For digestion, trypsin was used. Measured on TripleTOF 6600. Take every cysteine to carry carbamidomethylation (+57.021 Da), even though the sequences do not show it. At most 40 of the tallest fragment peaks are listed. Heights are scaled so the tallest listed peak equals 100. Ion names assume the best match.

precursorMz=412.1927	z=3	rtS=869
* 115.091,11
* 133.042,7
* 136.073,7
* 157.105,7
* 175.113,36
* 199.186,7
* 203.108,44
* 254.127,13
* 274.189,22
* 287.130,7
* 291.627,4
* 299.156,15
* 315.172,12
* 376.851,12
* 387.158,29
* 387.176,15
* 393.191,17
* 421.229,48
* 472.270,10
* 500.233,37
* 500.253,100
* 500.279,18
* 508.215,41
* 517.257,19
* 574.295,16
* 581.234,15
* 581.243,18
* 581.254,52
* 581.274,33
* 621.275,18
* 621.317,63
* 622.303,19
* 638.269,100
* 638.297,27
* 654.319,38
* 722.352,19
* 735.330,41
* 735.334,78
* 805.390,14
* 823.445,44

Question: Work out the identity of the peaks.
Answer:
mz,ion
133.04,imm(C(cam))
157.11,y1-H2O
175.11,y1
254.13,b2-H2O
274.19,y2
299.16,b5 2+
387.16,b3
421.23,y3
500.25,b4
517.26,y4-CH4SO
581.25,y4
638.27,y5
654.32,b6
735.33,y6

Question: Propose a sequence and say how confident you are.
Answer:
#1 DRDLPGCM(ox)VR, probability 0.99

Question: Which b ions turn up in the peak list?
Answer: b3, b4, b5 and b6.

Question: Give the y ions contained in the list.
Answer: y1, y2, y3, y4, y5 and y6.

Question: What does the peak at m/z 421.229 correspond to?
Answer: Peak at m/z 421.229, assigned y3: the last 3 residues (MVR), charge 1+.

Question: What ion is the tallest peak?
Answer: The annotation at m/z 500.253 is b4, which stands for the first 4 residues (DRDL), charge 1+.